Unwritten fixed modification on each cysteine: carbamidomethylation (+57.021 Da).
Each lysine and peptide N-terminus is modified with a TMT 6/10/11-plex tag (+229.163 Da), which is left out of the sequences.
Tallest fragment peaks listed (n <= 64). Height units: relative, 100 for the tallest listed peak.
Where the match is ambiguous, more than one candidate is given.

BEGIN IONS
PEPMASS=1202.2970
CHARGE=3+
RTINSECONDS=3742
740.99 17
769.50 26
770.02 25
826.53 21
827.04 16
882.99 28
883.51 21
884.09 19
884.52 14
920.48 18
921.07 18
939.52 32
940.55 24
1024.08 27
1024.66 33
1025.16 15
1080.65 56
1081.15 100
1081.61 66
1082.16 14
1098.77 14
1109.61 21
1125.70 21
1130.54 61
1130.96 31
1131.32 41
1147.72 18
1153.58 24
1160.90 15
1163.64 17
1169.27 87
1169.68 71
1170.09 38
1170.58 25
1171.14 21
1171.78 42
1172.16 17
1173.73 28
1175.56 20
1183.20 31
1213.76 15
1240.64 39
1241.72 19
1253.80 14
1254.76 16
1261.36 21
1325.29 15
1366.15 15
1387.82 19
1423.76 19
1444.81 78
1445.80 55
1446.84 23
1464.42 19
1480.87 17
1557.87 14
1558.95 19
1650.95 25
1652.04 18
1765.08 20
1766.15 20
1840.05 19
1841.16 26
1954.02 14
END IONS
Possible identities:
  FQEHLQLQNLGINPANIGFSTLTMESDK at M+1, probability 0.25
  FQEHLQLQNLGIN(+0.98)PANIGFSTLTMESDK, probability 0.20
  FQEHLQLQN(+0.98)LGINPANIGFSTLTMESDK, probability 0.15
  FQEHLQLQNLGINPAN(+0.98)IGFSTLTMESDK, probability 0.10
  another sequence or form, probability 0.30
Neutral mass: 3603.869 Da (M+1 peak)
Matched peaks (top candidate): 939.52 = y6 | 1153.58 = y8 | 1240.64 = y9 | 1387.82 = y10 | 1444.81 = y11 | 1557.87 = y12 | 1840.05 = y15 | 920.48 = y15++ | 1954.02 = y16 | 1125.70 = b7 | 1253.80 = b8 | 1480.87 = b10 | 740.99 = b10++ | 769.50 = b11++ | 1650.95 = b12 | 1765.08 = b13 | 882.99 = b13++ | 1024.08 = b16++ | 1080.65 = b17++ | 1173.73 = b19-H2O++ | 940.55 = y6 iso1 | 1241.72 = y9 iso1 | 1445.80 = y11 iso1 | 1652.04 = b12 iso1 | 1766.15 = b13 iso1 | 1841.16 = y15 iso1

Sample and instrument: The sample derives from Mus musculus. Cortex lysed in SDS, S-trap tryptic digestion, N-glycopeptide enrichment by HILIC and multi-lectin (ConA, WGA, RCA120), PNGase F deglycosylation, TMT 10-plex labelling, high-pH fractionation into 15 fractions, Orbitrap Fusion Lumos LC-MS/MS. Experimental condition: material: cerebral cortex; time: adult; extract: N-glycopeptides (HILIC and multi-lectin enrichment, PNGase F deglycosylated); fraction: 14. Digestion enzyme: trypsin. Fragment spectra were generated by CID and measured on Orbitrap Fusion Lumos. Fragments were measured at unit resolution, so match them within 0.5 m/z.